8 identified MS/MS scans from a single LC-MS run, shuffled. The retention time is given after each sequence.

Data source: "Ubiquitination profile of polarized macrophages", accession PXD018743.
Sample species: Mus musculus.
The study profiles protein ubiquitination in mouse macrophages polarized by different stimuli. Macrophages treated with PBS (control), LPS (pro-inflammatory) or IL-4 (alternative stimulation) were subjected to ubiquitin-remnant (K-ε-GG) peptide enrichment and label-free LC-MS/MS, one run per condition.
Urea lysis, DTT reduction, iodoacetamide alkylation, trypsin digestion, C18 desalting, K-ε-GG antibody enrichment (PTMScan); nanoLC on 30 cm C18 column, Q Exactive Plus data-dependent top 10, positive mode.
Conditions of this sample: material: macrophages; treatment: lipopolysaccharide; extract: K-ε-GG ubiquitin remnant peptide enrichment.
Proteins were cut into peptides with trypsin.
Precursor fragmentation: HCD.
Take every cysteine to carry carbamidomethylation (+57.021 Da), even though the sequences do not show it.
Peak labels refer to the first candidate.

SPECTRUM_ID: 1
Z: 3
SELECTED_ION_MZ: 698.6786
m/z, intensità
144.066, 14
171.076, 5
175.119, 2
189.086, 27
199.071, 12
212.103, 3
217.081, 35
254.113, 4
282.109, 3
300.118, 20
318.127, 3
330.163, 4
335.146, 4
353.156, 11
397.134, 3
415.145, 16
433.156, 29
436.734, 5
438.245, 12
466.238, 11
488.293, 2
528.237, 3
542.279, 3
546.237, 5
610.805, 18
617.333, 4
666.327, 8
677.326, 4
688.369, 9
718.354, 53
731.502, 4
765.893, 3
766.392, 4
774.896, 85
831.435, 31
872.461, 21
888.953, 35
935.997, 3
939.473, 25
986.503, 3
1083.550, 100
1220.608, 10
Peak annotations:
175.119,y1+
189.086,a2+
199.071,b2-H2O+
212.103,int PN
217.081,b2+
300.118,b3-H2O+
318.127,b3+
330.163,int TDI
335.146,int SQH-H2O
353.156,int SQH
415.145,b4-H2O+
433.156,b4+
436.734,y7++
466.238,int ISQH
488.293,y3+
528.237,b5-H2O+
542.279,y9++
546.237,b5+
610.805,y10++
617.333,y4+
666.327,y11-NH3++
688.369,y5+
718.354,y12++
765.893,y13-H2O++
766.392,y13-NH3++
774.896,y13++
831.435,y14++
872.461,y7+
888.953,y15++
939.473,y16++
986.503,y8+
1083.550,y9+
1220.608,y10+
Putative peptide: DTTDIISQHPNPSAEK(gg)AR (confidence 99%)
Retention time: 35.7 min

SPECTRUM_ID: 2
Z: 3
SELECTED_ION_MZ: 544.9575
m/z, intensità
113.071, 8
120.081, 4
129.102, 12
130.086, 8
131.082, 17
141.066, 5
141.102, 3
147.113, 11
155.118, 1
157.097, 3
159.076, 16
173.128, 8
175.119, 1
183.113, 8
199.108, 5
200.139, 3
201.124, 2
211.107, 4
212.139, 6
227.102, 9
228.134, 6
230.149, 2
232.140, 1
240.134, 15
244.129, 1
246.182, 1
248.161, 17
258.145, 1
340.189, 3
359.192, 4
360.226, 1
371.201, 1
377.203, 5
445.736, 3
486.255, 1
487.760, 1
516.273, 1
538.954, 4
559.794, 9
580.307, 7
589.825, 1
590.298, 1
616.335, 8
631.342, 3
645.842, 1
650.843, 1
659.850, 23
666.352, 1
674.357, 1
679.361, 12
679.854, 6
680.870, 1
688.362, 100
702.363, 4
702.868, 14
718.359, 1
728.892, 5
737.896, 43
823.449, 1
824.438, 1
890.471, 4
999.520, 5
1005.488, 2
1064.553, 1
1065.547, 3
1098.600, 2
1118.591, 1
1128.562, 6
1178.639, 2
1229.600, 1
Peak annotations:
129.102,y1-H2O+
130.086,y1-NH3+
131.082,a2+
141.066,b2-H2O+
147.113,y1+
157.097,int VG
159.076,b2+
173.128,int TV-CO
183.113,int TV-H2O
201.124,int TV
230.149,a3+
240.134,b3-H2O+
244.129,int VGS
248.161,y2+
258.145,b3+
359.192,y3-H2O+
377.203,y3+
445.736,y6++
538.954,parent-H2O+++
559.794,y8++
616.335,y9++
650.843,y10-H2O++
659.850,y10++
679.361,y11-H2O++
679.854,y11-NH3++
688.362,y11++
728.892,y12-H2O++
737.896,y12++
890.471,y6+
1005.488,y7+
Putative peptide: GTVGSILDRK(gg)DETK (confidence 99%)
Retention time: 36.2 min

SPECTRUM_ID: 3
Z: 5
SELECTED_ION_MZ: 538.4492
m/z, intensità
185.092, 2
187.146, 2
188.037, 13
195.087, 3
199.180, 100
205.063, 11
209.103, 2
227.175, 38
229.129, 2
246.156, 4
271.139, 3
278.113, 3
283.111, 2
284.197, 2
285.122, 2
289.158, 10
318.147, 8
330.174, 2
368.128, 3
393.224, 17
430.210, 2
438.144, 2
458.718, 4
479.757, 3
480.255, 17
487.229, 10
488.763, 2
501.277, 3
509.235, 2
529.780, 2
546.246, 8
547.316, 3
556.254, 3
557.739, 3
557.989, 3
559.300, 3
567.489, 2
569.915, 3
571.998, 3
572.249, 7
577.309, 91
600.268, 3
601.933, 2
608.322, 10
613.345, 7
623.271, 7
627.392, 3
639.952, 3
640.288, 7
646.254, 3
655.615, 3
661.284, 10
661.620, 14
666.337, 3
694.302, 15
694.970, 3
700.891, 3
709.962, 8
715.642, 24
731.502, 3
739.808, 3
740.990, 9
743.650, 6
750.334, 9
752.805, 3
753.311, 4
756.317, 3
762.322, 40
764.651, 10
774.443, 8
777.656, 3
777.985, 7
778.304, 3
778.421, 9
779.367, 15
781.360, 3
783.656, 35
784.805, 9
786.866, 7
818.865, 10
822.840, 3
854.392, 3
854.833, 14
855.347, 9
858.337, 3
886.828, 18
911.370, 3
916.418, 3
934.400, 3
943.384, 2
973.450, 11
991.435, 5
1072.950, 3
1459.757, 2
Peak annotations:
185.092,int PS
195.087,int HG
199.180,a2+
205.063,int GM(ox)
209.103,int AH
227.175,b2+
229.129,y2-NH3+
246.156,y2+
278.113,int YN
284.197,int LIG
289.158,y5++
318.147,int IGM(ox)
368.128,int GM(ox)Y
393.224,y3+
438.144,int YNC
458.718,y8++
480.255,y4+
487.229,y9++
546.246,y14+++
559.300,y5-H2O+
577.309,y5+
623.271,y16+++
661.284,y17+++
661.620,y17+++ 13C
715.642,y18+++
750.334,y13++
764.651,y19+++
779.367,y7+
783.656,y20+++
786.866,y14-CH4SO++
818.865,y14++
854.392,y15++
916.418,y8+
934.400,y16++
973.450,y9+
991.435,y17++
1072.950,y18++
Putative peptide: ILIGM(ox)YNCAHEM(ox)LHGHSDPSFAR (confidence 99%)
Retention time: 44.2 min

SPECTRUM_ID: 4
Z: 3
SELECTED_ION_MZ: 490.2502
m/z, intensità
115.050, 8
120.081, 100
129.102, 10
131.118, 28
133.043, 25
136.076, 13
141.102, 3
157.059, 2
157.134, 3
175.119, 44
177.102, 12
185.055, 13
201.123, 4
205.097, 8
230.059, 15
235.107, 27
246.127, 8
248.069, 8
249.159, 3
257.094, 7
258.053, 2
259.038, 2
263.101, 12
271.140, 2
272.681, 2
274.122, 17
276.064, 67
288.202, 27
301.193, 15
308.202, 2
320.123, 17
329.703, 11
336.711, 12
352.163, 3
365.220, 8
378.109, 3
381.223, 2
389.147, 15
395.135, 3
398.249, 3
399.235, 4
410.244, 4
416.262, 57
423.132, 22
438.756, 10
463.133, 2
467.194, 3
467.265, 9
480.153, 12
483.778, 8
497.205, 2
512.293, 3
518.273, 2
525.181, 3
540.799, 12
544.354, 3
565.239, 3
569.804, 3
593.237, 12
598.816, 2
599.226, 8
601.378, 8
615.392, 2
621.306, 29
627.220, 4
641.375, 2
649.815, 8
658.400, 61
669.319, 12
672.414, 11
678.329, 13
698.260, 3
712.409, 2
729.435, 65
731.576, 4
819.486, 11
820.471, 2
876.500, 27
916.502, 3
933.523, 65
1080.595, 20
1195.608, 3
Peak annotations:
120.081,Imm-F
133.043,Imm-C(cam)
175.119,y1+
177.102,int FG-CO
205.097,int FG
235.107,int DF-CO
246.127,a2+
248.069,int CD-CO
263.101,int DF
274.122,b2+
276.064,int CD
288.202,y2+
320.123,int DFG
329.703,y4++
352.163,int FGF
365.220,y5++
389.147,b3+
398.249,y3-H2O+
399.235,y3-NH3+
416.262,y3+
423.132,int CDF
438.756,y6++
467.194,int DFGF
467.265,y7++
480.153,int CDFG
518.273,int GFAK(gg)
540.799,y8++
565.239,a5+
593.237,b5+
641.375,y4-NH3+
658.400,y4+
669.319,y10-H2O++
678.329,y10++
712.409,y5-NH3+
729.435,y5+
876.500,y6+
916.502,y7-NH3+
933.523,y7+
1080.595,y8+
1195.608,y9+
Putative peptide: ICDFGFAK(gg)QLR (confidence 99%)
Retention time: 55.5 min

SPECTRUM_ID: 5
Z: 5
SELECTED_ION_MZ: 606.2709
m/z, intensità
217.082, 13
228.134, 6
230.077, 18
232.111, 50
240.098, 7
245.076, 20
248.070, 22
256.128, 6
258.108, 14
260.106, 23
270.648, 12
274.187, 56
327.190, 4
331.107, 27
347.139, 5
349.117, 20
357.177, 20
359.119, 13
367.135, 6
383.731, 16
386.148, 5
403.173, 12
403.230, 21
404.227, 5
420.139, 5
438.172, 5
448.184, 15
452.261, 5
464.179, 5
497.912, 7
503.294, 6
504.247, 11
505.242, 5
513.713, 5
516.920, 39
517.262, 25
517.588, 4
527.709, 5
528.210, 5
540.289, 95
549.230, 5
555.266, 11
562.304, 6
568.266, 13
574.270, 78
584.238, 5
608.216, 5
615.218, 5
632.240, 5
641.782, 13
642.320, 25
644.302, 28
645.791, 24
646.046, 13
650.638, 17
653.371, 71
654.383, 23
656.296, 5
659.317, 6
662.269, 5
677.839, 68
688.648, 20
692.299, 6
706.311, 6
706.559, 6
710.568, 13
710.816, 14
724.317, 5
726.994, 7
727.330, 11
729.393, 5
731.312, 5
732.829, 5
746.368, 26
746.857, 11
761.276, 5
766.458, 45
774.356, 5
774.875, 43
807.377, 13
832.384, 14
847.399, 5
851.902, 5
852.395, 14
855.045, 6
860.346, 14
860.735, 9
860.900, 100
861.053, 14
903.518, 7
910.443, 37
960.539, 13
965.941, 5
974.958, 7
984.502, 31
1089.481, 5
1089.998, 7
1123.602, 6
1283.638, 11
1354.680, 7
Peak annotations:
217.082,int DE-CO
230.077,int ND
232.111,int CV-CO
245.076,int DE
248.070,int SC
260.106,int CV
270.648,y4++
274.187,y2+
327.190,y5++
331.107,b3-H2O+
347.139,int SCV
349.117,b3+
359.119,int NDE
367.135,int GDGH
383.731,y6++
403.173,int CK(gg)
403.230,y3+
420.139,int CVC
448.184,b4+
452.261,y7++
497.912,y12+++
516.920,y13+++
540.289,y4+
555.266,y14+++
562.304,y9++
574.270,y15+++
608.216,b5+
642.320,y10++
653.371,y5+
677.839,y11++
688.648,y18+++
746.368,y12++
766.458,y6+
774.875,y13++
807.377,y20+++
832.384,y14++
851.902,y15-H2O++
852.395,y15-NH3++
860.900,y15++
903.518,y7+
910.443,y16++
960.539,y8+
965.941,y17-H2O++
974.958,y17++
1089.481,y19++
1123.602,y9+
1283.638,y10+
1354.680,y11+
Putative peptide: TSCVCK(gg)NDEVGDGHACYGHLLHEVR (confidence 99%)
Retention time: 41.2 min

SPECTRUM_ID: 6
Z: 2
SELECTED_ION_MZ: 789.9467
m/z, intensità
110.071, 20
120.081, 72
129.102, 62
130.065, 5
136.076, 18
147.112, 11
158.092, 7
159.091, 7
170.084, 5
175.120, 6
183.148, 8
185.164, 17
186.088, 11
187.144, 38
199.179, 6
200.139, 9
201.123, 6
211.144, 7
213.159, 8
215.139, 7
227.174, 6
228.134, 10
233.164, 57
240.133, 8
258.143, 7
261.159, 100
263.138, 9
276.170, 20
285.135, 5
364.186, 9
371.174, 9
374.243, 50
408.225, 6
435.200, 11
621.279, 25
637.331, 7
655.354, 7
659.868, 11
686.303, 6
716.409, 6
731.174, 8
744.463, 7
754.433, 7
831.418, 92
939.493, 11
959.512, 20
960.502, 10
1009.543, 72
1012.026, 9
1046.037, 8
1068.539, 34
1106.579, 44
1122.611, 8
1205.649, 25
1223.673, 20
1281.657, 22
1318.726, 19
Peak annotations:
120.081,Imm-F
129.102,y1-H2O+
147.112,y1+
159.091,Imm-W
183.148,int PI-CO
185.164,int LV-CO
199.179,int LL-CO
211.144,int PI
213.159,int LV
227.174,int LL
233.164,a2+
258.143,y2-NH3+
261.159,b2+
276.170,int FK
374.243,b3+
435.200,y3+
621.279,y4+
659.868,y10++
716.409,y11++
831.418,y6+
959.512,y7+
1106.579,y8+
1205.649,y9+
1318.726,y10+
Putative peptide: FLLVFKPIWCQK (confidence 99%)
Retention time: 78.9 min

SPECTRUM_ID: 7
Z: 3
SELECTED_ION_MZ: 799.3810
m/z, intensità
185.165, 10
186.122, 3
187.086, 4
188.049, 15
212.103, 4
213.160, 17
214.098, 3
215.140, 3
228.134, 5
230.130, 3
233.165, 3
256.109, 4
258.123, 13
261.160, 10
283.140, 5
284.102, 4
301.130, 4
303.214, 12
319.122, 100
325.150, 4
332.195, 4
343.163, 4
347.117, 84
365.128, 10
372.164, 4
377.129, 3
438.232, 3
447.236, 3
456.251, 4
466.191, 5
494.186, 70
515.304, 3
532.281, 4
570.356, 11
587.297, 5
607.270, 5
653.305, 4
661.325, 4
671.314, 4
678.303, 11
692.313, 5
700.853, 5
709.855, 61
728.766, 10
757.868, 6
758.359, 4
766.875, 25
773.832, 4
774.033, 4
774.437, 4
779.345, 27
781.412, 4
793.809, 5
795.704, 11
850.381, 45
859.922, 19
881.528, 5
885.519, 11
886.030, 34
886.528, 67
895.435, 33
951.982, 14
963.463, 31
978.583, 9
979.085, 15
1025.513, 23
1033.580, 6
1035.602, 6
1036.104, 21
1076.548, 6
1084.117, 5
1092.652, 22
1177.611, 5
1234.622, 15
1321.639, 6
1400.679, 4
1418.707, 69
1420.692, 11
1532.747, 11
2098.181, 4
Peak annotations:
212.103,int NP
215.140,int TL
230.130,int AW-CO
233.165,int FL-CO
258.123,int AW
261.160,int FL
301.130,int WN
303.214,y2+
319.122,a2+
332.195,int FLA
343.163,int PSGT
347.117,b2+
372.164,int AWN
447.236,int WFL
466.191,a3+
494.186,b3+
532.281,y5+
607.270,b4+
661.325,y13++
678.303,b5+
692.313,y6+
700.853,y14-H2O++
709.855,y14++
757.868,y15-H2O++
758.359,y15-NH3++
766.875,y15++
779.345,y7+
850.381,y8+
859.922,y16++
895.435,y17++
951.982,y18++
963.463,y9+
1025.513,y19++
1076.548,y10+
1177.611,y11+
1234.622,y12+
1321.639,y13+
1400.679,y14-H2O+
1418.707,y14+
1532.747,y15+
Putative peptide: CWFLAWNPSGTLLASCGGDRK (confidence 99%)
Retention time: 80.9 min

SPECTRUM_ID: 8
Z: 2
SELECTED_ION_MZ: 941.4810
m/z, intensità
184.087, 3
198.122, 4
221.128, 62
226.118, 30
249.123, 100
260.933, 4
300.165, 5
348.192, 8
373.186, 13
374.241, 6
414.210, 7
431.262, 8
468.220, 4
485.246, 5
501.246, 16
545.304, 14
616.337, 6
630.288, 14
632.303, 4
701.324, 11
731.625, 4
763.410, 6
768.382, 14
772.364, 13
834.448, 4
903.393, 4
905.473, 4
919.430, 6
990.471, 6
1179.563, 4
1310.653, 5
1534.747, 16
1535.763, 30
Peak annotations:
198.122,int PQ-CO
221.128,a2+
226.118,int PQ
249.123,b2+
300.165,int GK(gg)
348.192,b3+
373.186,int PQF
374.241,y2+
414.210,int NGK(gg)
431.262,y3+
485.246,int ANGK(gg)
501.246,int PQFQ
545.304,y4+
616.337,y5+
630.288,int PQFQE
701.324,int PQFQEA
763.410,y6+
834.448,y7+
905.473,y8+
Putative peptide: TFVPQFQEAAFANGK(gg)L (confidence 99%)
Retention time: 72.5 min